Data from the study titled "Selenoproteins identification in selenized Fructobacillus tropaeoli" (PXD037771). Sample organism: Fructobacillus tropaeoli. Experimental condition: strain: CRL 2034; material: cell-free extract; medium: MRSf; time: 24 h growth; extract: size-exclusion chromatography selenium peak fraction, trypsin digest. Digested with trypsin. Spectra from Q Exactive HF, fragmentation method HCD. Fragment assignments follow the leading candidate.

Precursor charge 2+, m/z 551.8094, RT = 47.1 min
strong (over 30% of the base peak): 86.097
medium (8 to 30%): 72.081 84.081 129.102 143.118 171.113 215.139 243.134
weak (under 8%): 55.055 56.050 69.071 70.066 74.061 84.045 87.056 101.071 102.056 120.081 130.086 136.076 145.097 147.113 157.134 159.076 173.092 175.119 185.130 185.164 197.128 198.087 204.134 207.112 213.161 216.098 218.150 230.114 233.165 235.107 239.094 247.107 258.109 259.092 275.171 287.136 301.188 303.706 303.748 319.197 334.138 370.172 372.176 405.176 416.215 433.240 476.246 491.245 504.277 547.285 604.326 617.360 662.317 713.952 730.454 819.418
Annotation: imm(V) (72.081), imm(E-H2O) (84.045), imm(K-NH3) (84.081), imm(L/I) (86.097), imm(E) (102.056), y1-H2O (129.102), y1-NH3 (130.086), a2 (143.118), y1 (147.113), internal-AL-CO (157.134), internal-SA (159.076), b2 (171.113), internal-AL (185.130), internal-GSA-H2O (198.087), y2 (204.134), internal-GSA (216.098), internal-EAG (258.109), y3 (275.171), y5 (491.245), y6 (604.326), y9 (819.418)
Best hit: VALGSALSEAGK
Confidence: 90%
Also possible: -
PTMs: none
Likely interfering peptide: IEELLANTAK (2+, m/z 551.31): y2 (218.150), b2 (243.134), y3 (319.197), b3 (372.176), y4 (433.240), y5 (504.277), y6 (617.360)